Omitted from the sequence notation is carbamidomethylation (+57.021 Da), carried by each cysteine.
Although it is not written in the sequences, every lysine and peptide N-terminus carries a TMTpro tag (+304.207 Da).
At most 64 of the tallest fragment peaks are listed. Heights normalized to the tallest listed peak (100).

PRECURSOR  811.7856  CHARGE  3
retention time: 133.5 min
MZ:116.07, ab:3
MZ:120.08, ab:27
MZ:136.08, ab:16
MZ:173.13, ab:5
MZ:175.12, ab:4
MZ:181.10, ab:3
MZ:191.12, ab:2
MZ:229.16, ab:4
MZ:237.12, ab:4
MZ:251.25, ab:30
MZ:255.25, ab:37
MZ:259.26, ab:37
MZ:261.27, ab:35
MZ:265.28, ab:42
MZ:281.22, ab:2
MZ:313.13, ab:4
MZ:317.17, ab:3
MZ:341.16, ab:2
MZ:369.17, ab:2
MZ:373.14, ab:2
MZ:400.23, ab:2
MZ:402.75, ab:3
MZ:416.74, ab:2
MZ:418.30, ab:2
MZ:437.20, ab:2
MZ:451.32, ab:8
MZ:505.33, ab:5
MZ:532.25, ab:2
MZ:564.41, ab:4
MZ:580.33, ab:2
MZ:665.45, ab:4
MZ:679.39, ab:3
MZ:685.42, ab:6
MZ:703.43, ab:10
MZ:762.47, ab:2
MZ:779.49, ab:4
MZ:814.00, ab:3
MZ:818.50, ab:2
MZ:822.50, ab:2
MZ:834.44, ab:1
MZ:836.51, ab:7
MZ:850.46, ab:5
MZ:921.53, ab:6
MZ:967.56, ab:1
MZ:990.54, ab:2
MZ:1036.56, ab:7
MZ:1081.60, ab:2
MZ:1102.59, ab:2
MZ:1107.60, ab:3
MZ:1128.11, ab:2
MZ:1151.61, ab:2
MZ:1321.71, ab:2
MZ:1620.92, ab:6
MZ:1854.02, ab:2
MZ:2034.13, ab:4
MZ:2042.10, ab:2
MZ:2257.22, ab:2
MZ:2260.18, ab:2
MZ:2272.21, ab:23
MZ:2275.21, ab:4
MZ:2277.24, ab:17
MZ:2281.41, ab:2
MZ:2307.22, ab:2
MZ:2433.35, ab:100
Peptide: none found
Measured neutral mass: 2432.335 Da

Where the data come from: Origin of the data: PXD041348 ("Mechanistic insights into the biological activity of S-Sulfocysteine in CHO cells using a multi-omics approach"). The sample was obtained from Cricetulus griseus. Recorded for this sample: run type: fraction series; strain: CHO-K1 GS; material: cells; extract: tryptic peptides, high pH reversed-phase fraction; fraction: fraction 4. Enzyme used for proteolysis: trypsin. MS/MS acquired on timsTOF Pro.